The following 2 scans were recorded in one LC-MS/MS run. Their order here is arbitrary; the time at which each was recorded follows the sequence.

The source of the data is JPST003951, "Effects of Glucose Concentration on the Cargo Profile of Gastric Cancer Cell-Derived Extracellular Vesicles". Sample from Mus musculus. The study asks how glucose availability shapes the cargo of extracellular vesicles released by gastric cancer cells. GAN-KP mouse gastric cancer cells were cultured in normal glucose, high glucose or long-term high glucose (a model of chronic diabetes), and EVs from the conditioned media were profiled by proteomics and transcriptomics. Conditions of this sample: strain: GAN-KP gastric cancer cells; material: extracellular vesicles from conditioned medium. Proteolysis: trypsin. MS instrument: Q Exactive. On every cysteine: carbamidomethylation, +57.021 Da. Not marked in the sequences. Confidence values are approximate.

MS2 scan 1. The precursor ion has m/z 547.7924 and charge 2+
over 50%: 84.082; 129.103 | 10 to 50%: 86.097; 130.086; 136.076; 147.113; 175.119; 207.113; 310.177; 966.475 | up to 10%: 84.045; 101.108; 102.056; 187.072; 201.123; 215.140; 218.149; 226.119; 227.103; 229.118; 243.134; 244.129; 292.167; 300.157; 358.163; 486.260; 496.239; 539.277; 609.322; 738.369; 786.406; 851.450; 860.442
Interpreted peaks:
m/z 147.113: y1
m/z 310.177: y2
m/z 496.239: y4
m/z 609.322: y5
m/z 738.369: y6
m/z 851.450: y7
m/z 966.475: y8
m/z 244.129: b2
m/z 486.260: b4
m/z 129.103: y1-H2O
m/z 130.086: y1-NH3
m/z 292.167: y2-H2O
m/z 226.119: b2-H2O
m/z 227.103: b2-NH3
m/z 101.108: a1
m/z 539.277: parent-NH3 2+
m/z 187.072: int(GE)
m/z 201.123: int(DL-CO)
m/z 215.140: int(LE-CO)
m/z 229.118: int(DL)
m/z 243.134: int(LE)
m/z 300.157: int(EIG)
m/z 358.163: int(DLE)
m/z 84.045: imm E-H2O
m/z 84.082: imm K-NH3
m/z 86.097: imm L/I
m/z 102.056: imm E
m/z 136.076: imm Y
Best hit: KDLEIGEYK, probability 99%
RT: 16.1 min

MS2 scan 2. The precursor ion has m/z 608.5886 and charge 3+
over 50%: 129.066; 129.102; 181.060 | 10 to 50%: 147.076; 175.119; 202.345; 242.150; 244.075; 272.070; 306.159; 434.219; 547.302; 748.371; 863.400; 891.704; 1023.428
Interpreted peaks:
m/z 175.119: y1
m/z 306.159: y2
m/z 434.219: y3
m/z 547.302: y4
m/z 748.371: y6
m/z 863.400: y7
m/z 1023.428: y8
m/z 272.070: b2-H2O
m/z 242.150: int(LQ)
Best hit: ECGPDNKCDSNLQMR, probability 99%
RT: 10.5 min